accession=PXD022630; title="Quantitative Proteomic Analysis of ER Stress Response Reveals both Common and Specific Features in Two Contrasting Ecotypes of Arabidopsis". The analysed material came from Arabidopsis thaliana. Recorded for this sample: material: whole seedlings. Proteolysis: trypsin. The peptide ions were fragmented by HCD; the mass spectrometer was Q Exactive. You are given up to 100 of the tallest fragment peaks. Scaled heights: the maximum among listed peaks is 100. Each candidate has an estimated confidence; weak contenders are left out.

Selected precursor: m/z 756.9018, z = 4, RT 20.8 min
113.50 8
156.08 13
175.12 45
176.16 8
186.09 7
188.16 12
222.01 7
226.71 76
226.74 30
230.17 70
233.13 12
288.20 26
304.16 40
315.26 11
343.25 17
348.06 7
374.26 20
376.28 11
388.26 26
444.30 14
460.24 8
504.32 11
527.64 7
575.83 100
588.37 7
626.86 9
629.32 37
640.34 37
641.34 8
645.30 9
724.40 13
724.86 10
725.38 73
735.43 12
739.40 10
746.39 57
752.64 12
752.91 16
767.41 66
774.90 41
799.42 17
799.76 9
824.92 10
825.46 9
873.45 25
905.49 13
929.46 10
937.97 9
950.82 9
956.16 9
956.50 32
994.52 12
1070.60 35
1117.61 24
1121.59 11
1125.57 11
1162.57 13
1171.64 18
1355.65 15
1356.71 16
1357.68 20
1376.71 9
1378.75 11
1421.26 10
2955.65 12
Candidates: {"[TMT6plex]-TSK[TMT6plex]PYDEPDGPYVMK[TMT6plex]PVEER": "very high"}
Modifications: a TMT 6/10/11-plex tag on the N-terminus, a TMT 6/10/11-plex tag on K3 and a TMT 6/10/11-plex tag on K15
Formula: C127[13C]12H217N28[15N]3O41S
Matched intensity: 49%
Bonds covered: 10 of 19
Observed mass: 3023.578 Da
Residues the ladder does not order: T1-K3, P4-D6, P11-V13, M14-K15, P16-E18
Assignments:
m/z 575.83: b6 2+
m/z 230.17: tag ion
m/z 767.41: y11 2+
m/z 746.39: b9 2+
m/z 175.12: y1
m/z 774.90: b10 2+
m/z 304.16: y2
m/z 629.32: y5
m/z 640.34: b7 2+
m/z 388.26: b3 2+
m/z 873.45: y13 2+
m/z 1117.61: y7
m/z 799.42: b15 3+
m/z 752.91: precursor-NH3 4+ isotope
m/z 752.64: precursor-NH3 4+
m/z 1125.57: y17 2+
m/z 929.46: y14-NH3 2+
m/z 824.92: y12 2+
m/z 950.82: b19 3+
m/z 937.97: y14 2+
m/z 1376.71: b8
m/z 588.37: int. VMK[TMT6plex]